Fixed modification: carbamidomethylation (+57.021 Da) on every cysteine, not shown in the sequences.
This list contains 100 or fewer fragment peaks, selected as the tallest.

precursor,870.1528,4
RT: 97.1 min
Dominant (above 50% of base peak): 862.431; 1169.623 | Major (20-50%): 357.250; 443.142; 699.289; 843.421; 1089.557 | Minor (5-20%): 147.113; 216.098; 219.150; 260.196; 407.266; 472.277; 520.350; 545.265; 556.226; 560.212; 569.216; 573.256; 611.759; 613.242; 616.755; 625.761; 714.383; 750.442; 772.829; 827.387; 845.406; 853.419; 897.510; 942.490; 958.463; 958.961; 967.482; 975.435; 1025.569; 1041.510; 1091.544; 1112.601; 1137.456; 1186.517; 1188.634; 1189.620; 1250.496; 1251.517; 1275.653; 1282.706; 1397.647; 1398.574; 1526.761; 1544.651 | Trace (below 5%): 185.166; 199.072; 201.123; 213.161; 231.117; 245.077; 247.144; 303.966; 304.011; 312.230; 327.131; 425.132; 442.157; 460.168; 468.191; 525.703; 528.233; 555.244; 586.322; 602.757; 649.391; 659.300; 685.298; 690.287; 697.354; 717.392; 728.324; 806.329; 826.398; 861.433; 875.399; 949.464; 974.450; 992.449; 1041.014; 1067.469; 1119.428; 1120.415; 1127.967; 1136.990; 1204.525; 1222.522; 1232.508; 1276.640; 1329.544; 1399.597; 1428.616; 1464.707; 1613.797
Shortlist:
- MHHDDGLEDSLFFPSGTTNTSVFVEQNDPLK [0.99]
Modified residues: none; Formula: C152H225N39O53S; Calculated monoisotopic mass: 3476.5831 Da; Matched intensity: 38%; Bond coverage: 18 of 30; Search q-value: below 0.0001; From protein: Microtubule-associated protein 4 (MAP4, P36225); Protein positions: 143-173; Protein's organism: Bos taurus
Ions assigned: y1+ (147.113), y2+ (260.196), int(NDP) (327.131), y3+ (357.250), b8++ (468.191), y4+ (472.277), b9++ (525.703), b10-H2O++ (560.212), b10++ (569.216), y5+ (586.322), b11-H2O++ (616.755), b11++ (625.761), b12-H2O++ (690.287), y6-NH3+ (697.354), b12++ (699.289), y6+ (714.383), b13++ (772.829), b7+ (806.329), y7-NH3+ (826.398), y7+ (843.421), y8+ (942.490), y18-H2O++ (958.463), y18-NH3++ (958.961), y18++ (967.482), y19++ (1041.014), y19++ isotope (1041.510), y9+ (1089.557), b10-H2O+ (1119.428), b21-NH3++ (1136.990), b22-NH3++ (1186.517), y10+ (1188.634), b11-H2O+ (1232.508), y11+ (1275.653), b13+ (1544.651)

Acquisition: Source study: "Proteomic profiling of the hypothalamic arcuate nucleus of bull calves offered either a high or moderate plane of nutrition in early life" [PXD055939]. Organism(s): Bos taurus. Conditions of this sample: material: hypothalamic arcuate nucleus. Digestion: trypsin. Data were collected with HCD fragmentation on Q Exactive HF.